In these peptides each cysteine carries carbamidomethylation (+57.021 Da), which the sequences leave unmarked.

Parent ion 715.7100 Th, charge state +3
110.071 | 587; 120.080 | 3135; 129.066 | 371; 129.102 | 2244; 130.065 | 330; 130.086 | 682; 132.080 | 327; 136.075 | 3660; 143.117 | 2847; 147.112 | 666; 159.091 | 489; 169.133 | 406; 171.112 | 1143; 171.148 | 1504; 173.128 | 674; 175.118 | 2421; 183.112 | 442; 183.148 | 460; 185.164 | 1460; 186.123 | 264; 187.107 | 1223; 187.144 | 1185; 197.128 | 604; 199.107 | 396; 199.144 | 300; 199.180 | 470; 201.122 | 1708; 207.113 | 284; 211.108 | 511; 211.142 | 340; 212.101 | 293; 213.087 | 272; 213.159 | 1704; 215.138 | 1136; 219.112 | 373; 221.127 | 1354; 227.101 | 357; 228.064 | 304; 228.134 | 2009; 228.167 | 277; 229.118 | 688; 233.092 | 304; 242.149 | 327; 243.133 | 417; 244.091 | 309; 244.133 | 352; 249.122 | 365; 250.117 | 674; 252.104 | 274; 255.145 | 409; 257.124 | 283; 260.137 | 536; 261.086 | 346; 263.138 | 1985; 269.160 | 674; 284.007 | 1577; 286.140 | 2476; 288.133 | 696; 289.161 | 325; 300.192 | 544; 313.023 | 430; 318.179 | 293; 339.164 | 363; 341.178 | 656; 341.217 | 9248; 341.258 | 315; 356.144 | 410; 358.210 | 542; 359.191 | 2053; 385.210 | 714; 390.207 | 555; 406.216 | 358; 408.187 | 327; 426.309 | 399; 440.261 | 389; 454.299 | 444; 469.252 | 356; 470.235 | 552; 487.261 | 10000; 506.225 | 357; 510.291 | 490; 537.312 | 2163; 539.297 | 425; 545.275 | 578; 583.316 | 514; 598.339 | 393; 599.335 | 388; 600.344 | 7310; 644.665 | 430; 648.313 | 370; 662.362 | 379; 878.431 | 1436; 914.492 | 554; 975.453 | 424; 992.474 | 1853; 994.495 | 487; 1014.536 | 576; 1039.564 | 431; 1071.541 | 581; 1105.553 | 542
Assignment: GIDVQQVSLVINYDLPTNR with an M+1 precursor (confidence 65%); else GIDVQQ[+0.9840]VSLVINYDLPTNR (confidence 15%); else GIDVQ[+0.9840]QVSLVINYDLPTNR (confidence 10%)
Neutral mass: 2144.108 Da (M+1 peak)
Fragment ions for the leading candidate: [(136.075, "imm. Y"), (143.117, "a2"), (171.112, "b2"), (175.118, "y1"), (244.133, "y4^2+"), (286.140, "b3"), (289.161, "y2"), (300.192, "internal VSL"), (385.210, "b4"), (390.207, "y3"), (469.252, "y4-H2O"), (470.235, "y4-NH3"), (487.261, "y4"), (506.225, "internal INYD"), (583.316, "y5-NH3"), (600.344, "y5"), (878.431, "y7"), (975.453, "y8-NH3"), (992.474, "y8"), (1039.564, "b10"), (1105.553, "y9")]

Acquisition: Species of origin: Homo sapiens. Enzyme: trypsin. Acquired with HCD fragmentation.